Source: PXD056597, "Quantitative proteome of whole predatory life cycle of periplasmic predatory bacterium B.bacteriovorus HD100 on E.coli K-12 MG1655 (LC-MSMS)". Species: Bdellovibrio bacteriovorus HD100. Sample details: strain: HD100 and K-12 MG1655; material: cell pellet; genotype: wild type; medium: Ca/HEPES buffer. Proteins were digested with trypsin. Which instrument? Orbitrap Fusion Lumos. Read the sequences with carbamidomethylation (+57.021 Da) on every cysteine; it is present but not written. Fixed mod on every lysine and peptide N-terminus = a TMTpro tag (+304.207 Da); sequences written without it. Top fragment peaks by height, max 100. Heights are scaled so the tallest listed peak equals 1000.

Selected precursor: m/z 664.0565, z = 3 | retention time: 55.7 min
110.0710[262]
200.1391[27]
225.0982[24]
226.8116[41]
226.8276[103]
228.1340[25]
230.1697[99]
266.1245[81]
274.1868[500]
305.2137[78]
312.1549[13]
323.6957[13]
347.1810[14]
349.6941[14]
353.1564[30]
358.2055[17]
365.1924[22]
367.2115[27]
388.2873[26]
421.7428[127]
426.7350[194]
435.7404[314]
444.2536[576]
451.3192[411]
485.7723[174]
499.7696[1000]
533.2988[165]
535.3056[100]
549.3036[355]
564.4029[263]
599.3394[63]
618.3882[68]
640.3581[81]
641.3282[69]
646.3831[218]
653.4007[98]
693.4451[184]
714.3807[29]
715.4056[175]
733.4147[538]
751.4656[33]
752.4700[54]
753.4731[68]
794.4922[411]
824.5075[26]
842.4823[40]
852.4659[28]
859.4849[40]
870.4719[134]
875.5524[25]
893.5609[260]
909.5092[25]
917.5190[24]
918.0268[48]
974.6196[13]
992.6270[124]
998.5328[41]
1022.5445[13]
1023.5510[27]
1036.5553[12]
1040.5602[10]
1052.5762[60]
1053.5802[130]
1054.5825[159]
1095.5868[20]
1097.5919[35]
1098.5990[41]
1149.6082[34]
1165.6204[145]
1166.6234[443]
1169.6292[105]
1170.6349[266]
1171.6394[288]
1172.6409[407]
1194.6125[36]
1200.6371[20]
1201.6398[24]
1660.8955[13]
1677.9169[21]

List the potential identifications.
NNLSHQVVTEIK [99%]

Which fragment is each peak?
499.7696 b6^2 | 733.4147 b4 | 794.4922 y4 | 451.3192 y1 | 549.3036 b7^2 | 435.7404 b5^2 | 564.4029 y2 | 110.0710 immonium H | 893.5609 y5 | 646.3831 b3 | 426.7350 b5-18^2 | 693.4451 y3 | 715.4056 b4-18 | 533.2988 b2 | 870.4719 b5 | 992.6270 y6 | 266.1245 internal-HQ | 640.3581 b9-18^2 | 305.2137 tag ion | 618.3882 a3 | 998.5328 b6 | 1098.5990 b7 13C | 842.4823 a5 | 1097.5919 b7 | 353.1564 internal-SHQ | 852.4659 b5-18 | 200.1391 internal-NL-28 | 875.5524 y5-18 | 228.1340 internal-NL | 225.0982 internal-SH | 365.1924 internal-HQV | 974.6196 y6-18

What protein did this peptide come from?
Chromosome partitioning protein (AZI87_07000, A0A162H5A1), residues 191 to 202; it is shared, with other genes numbering 3.

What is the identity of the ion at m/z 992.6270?
The peak at m/z 992.6270 belongs to y6, i.e. the last 6 residues (VVTEIK), charge 1+.

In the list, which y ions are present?
y1, y2, y3, y4, y5 and y6.